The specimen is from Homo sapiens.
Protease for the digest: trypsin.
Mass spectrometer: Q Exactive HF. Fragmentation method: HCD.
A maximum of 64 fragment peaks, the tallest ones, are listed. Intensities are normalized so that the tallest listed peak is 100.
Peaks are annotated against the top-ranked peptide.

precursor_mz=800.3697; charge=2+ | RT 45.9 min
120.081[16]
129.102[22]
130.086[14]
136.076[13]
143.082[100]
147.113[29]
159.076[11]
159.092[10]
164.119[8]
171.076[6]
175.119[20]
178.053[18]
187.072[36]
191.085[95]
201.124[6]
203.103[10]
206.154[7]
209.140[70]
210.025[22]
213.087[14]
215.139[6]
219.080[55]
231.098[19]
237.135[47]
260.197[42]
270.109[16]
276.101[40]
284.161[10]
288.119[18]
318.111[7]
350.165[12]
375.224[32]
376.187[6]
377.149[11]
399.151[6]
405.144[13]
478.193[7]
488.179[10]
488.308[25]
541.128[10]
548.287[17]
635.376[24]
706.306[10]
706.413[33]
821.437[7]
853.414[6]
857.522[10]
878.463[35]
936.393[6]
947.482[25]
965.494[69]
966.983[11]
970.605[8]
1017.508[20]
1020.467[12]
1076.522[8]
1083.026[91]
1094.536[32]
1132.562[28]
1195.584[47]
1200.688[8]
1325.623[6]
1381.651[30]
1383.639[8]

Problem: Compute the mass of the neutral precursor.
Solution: 1598.725 Da, i.e. (m/z − 1.00728) × 2.

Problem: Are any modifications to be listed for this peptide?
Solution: Modifications to report: none.

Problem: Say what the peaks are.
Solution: Imm-F (120.081), y1-H2O (129.102), y1-NH3 (130.086), y1 (147.113), internal-GE-CO (159.076), internal-GE (187.072), a2 (191.085), internal-ET-CO (203.103), internal-ET-H2O (213.087), b2 (219.080), internal-ET (231.098), y2 (260.197), internal-GET-H2O (270.109), b3 (276.101), internal-GET (288.119), internal-MGE (318.111), y3 (375.224), internal-FLD (376.187), a4 (377.149), b4 (405.144), b5-H2O (488.179), y4 (488.308), y5 (635.376), y6 (706.413), y7 (821.437), y8 (878.463), y9-H2O (947.482), y9 (965.494), y10-H2O (1076.522), y10 (1094.536), y11 (1195.584), y13 (1381.651)

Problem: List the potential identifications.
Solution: {"SMGETESGDAFLDLK": "confident"}

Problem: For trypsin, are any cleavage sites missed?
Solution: None present.